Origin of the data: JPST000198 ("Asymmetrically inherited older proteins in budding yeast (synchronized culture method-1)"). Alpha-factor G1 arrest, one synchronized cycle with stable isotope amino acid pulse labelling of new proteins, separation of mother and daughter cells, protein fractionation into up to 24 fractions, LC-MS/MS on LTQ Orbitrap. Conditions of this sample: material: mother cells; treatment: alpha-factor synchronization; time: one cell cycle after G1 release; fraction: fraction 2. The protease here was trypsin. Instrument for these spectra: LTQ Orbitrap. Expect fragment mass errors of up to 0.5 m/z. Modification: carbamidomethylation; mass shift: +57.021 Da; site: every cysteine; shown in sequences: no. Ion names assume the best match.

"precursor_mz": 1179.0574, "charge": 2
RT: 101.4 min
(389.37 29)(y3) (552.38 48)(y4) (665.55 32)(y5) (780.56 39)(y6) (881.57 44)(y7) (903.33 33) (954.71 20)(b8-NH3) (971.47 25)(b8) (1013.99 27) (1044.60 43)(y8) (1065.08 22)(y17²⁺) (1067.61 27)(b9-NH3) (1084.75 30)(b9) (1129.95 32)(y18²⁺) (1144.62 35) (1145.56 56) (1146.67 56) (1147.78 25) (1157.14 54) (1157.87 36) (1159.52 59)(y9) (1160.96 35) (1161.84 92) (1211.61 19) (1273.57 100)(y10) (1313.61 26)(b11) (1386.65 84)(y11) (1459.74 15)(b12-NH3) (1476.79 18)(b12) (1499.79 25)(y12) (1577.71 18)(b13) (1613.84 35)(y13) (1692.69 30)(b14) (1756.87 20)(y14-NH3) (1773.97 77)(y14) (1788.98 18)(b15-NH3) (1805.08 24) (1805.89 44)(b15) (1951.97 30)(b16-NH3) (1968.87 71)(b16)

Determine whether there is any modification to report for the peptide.
The answer is no.

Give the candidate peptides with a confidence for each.
VEQNICNLLNDYTDLYNQK, confident, 99%

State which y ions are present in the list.
y3, y4, y5, y6, y7, y8, y9, y10, y11, y12, y13, y14, y17 and y18.

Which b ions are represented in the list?
b8, b9, b11, b12, b13, b14, b15 and b16.

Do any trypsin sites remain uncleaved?
It has none.

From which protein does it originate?
CCA tRNA nucleotidyltransferase, mitochondrial (CCA1, P21269), residues 35 to 53.